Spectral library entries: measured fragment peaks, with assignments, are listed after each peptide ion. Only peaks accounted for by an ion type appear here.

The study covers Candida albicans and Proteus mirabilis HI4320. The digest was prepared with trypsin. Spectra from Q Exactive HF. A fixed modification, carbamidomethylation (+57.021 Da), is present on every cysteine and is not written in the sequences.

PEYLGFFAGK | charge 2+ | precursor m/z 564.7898
120.081 93 Imm-F
129.103 42 y1-H2O
130.086 16 y1-NH3
136.076 43 Imm-Y
147.113 23 y1
177.102 7 GF-CO internal
186.123 14 y2-H2O
199.108 100 a2
204.134 51 y2
205.097 6 GF internal
219.112 8 FA internal
227.103 95 b2
249.159 14 YL-CO internal
267.147 5 FF-CO internal
275.171 44 y3
277.155 10 YL internal
295.143 7 FF internal
318.182 10 LGF internal
334.176 13 YLG internal
352.167 26 GFF internal
390.165 30 b3
422.241 38 y4
569.307 6 y5
626.332 31 y6
739.409 20 y7
902.476 10 y8
1031.518 7 y9
Confidence in the match: 99%